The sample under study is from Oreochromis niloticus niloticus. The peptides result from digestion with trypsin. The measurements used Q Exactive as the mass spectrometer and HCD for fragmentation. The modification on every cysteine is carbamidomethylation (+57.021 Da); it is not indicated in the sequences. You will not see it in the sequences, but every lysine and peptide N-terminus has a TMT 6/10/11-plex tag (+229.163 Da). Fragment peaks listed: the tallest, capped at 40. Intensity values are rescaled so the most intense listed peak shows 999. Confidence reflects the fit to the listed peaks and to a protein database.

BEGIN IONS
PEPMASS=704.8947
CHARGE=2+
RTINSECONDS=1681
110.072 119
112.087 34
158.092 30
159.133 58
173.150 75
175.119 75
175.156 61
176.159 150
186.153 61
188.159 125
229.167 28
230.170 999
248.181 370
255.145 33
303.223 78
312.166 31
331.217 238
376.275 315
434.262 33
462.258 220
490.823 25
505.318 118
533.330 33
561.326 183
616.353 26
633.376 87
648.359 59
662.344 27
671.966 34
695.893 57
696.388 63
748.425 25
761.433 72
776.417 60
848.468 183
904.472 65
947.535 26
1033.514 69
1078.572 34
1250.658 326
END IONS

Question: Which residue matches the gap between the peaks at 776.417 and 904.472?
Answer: The distance between the peaks is 128.055, which fits the residue mass of glutamine (Q), 128.059.

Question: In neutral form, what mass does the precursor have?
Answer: Using (m/z − 1.00728) × 2, the mass is 1407.775 Da.

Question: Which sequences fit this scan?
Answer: TMVSQQEK
Match confidence: almost certain, 99%
Also possible: none in contention

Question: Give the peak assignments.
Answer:
230.17 → tag ion
303.22 → a1
331.22 → b1
376.28 → y1
434.26 → a2
462.26 → b2
505.32 → y2
533.33 → a3
561.33 → b3
616.35 → y3-NH3
633.38 → y3
648.36 → b4
695.89 → precursor-H2O(2+)
696.39 → precursor-NH3(2+)
748.43 → a5
761.43 → y4
776.42 → b5
848.47 → y5
904.47 → b6
947.54 → y6
1033.51 → b7
1078.57 → y7

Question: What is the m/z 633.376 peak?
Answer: The ion at m/z 633.376 is y3, corresponding to the last 3 residues (QEK), charge 1+.

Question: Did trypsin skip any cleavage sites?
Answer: Zero missed sites.